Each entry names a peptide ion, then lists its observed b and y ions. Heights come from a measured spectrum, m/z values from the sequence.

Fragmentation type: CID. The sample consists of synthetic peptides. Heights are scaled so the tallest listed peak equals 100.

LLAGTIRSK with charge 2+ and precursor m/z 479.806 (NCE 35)
147.113 2 y1+
227.175 34 b2+
234.145 2 y2+
252.169 1 y4++
298.213 6 b3+
302.692 2 y5++
331.203 3 y6++
355.234 1 b4+
363.237 1 b7++
366.722 74 y7++
390.246 6 y3+
406.753 1 b8++
423.264 32 y8++
456.282 2 b5+
503.330 12 y4+
569.366 1 b6+
604.378 13 y5+
661.399 36 y6+
725.467 3 b7+
732.436 100 y7+
812.499 5 b8+
845.520 2 y8+

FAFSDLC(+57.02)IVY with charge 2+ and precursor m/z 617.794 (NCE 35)
182.081 15 y1+
219.113 1 b2+
281.150 17 y2+
366.181 3 b3+
394.234 6 y3+
453.213 3 b4+
554.264 43 y4+
568.240 8 b5+
667.348 6 y5+
681.324 40 b6+
782.375 1 y6+
841.355 16 b7+
869.407 5 y7+
954.439 49 b8+
1016.476 1 y8+
1053.507 100 b9+
1087.513 1 y9+

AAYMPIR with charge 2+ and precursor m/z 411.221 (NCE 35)
143.081 16 b2+
175.119 2 y1+
288.203 1 y2+
306.145 28 b3+
340.183 100 y5++
375.702 3 y6++
385.256 71 y3+
437.185 26 b4+
516.296 39 y4+
534.238 1 b5+
647.322 2 b6+
679.360 88 y5+
750.397 1 y6+

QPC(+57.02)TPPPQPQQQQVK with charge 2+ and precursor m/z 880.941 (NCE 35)
374.240 1 y3+
386.149 1 b3+
487.197 2 b4+
502.298 1 y4+
584.250 2 b5+
589.320 4 y10++
630.357 2 y5+
637.846 100 y11++
681.302 1 b6+
688.370 11 y12++
758.416 2 y6+
768.385 8 y13++
778.355 1 b7+
855.468 41 y7+
906.414 3 b8+
983.527 1 y8+
1080.580 10 y9+
1177.632 16 y10+
1259.584 1 b11+
1274.685 40 y11+
1535.763 2 y13+
1632.816 1 y14+

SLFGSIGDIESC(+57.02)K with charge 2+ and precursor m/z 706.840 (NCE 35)
201.123 1 b2+
307.143 3 y2+
348.192 6 b3+
376.168 1 y6++
394.175 16 y3+
405.213 4 b4+
461.221 1 y8++
492.245 6 b5+
523.218 16 y4+
605.329 12 b6+
606.782 100 y11++
636.302 8 y5+
662.351 6 b7+
663.324 4 y12++
751.329 16 y6+
777.378 4 b8+
808.351 78 y7+
890.462 6 b9+
921.435 22 y8+
1008.467 12 y9+
1019.504 9 b10+
1065.488 27 y10+
1106.536 1 b11+
1212.557 13 y11+
1266.567 1 b12+

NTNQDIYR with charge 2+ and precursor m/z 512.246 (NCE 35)
175.119 7 y1+
216.098 33 b2+
330.141 2 b3+
338.182 41 y2+
347.680 1 y5++
404.701 9 y6++
451.266 15 y3+
455.225 31 y7++
458.199 11 b4+
566.293 28 y4+
573.226 8 b5+
686.310 11 b6+
694.352 31 y5+
808.395 100 y6+
849.374 4 b7+
909.442 2 y7+

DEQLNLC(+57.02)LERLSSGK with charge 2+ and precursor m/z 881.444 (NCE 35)
245.077 1 b2+
291.166 10 y3+
373.135 19 b3+
378.198 13 y4+
445.259 1 y8++
486.219 13 b4+
491.282 10 y5+
525.274 3 y9++
581.816 5 y10++
600.262 8 b5+
636.306 7 b10++
638.838 17 y11++
647.383 49 y6+
692.848 1 b11++
695.380 30 y12++
713.346 22 b6+
736.364 2 b12++
759.409 45 y13++
776.426 32 y7+
808.391 3 b14++
823.930 100 y14++
873.377 5 b7+
889.510 23 y8+
986.461 6 b8+
1049.541 95 y9+
1115.504 5 b9+
1162.625 50 y10+
1271.605 21 b10+
1276.668 66 y11+
1384.689 24 b11+
1389.752 20 y12+
1471.721 25 b12+
1517.810 2 y13+
1558.753 14 b13+
1615.774 9 b14+
1646.853 1 y14+